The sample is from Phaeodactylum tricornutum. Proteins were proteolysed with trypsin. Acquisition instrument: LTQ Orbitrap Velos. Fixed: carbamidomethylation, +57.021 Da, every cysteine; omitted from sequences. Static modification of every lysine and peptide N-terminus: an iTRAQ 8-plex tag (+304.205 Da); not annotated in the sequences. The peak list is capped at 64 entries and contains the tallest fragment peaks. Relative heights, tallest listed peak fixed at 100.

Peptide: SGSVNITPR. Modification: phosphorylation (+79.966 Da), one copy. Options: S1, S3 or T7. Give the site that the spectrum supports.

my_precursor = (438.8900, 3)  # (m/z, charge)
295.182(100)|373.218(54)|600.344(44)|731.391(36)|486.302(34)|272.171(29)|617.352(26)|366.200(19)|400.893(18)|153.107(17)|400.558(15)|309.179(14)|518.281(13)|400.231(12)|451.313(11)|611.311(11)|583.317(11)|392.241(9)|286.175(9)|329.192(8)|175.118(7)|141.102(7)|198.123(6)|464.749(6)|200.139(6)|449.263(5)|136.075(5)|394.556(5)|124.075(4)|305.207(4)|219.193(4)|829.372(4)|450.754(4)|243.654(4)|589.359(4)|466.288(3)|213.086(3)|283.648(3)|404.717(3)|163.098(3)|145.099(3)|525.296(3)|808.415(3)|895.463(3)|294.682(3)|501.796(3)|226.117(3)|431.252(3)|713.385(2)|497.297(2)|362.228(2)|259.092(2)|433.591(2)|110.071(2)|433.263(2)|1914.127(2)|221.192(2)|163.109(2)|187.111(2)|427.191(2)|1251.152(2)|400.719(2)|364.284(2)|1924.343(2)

Take b1+ at 392.241 and b2+ at 449.263: this evidence fits S3 and not S1. Placement on S3 fits y3+ at 373.218, y4+ at 486.302 and y5+ at 600.344; placement on T7 does not. The site is S3: SGS(ph)VNITPR.

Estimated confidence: very likely, 90%
Peak assignments: 373.218 = y3+, 600.344 = y5+, 731.391 = b5-H3PO4+, 486.302 = y4+, 272.171 = y2+, 617.352 = b4-H3PO4+, 518.281 = b3-H3PO4+, 583.317 = y5-NH3+, 392.241 = b1+, 175.118 = y1+, 449.263 = b2+, 829.372 = b5+, 243.654 = y4++, 431.252 = b2-H2O+, 187.111 = y3++